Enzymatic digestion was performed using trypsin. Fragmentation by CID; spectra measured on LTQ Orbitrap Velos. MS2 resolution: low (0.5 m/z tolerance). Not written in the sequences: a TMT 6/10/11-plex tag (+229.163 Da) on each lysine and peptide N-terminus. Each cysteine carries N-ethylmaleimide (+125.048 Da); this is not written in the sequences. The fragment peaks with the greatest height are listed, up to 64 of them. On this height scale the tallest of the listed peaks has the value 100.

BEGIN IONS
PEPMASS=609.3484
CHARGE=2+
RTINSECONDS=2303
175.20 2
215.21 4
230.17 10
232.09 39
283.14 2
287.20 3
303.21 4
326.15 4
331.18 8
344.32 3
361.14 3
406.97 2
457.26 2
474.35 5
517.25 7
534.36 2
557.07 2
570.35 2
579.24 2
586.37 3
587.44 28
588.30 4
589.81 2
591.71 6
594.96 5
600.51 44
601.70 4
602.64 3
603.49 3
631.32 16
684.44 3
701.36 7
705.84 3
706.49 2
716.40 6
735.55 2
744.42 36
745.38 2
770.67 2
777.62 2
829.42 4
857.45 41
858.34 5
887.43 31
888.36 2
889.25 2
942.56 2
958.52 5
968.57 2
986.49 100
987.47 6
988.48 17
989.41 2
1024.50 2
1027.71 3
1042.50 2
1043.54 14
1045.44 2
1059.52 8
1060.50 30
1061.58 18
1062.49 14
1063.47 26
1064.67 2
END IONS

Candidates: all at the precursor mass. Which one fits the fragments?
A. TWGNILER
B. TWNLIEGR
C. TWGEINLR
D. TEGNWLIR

B = TWNLIEGR. For the b and y ions, the match counts are 6 for A, 14 for B, 6 for C and 8 for D.

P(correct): 0.99
Labelled peaks: 986.49 (b6), 600.51 (precursor-H2O++), 857.45 (b5), 232.09 (y2), 744.42 (b4), 887.43 (y7), 587.44 (y5), 631.32 (b3), 1043.54 (b7), 331.18 (b1), 701.36 (y6), 517.25 (b2), 716.40 (a4), 987.47 (b6 isotope), 958.52 (a6), 858.34 (b5 isotope), 474.35 (y4), 588.30 (y5 isotope), 303.21 (a1), 361.14 (y3), 745.38 (b4 isotope), 968.57 (b6-H2O), 888.36 (y7 isotope)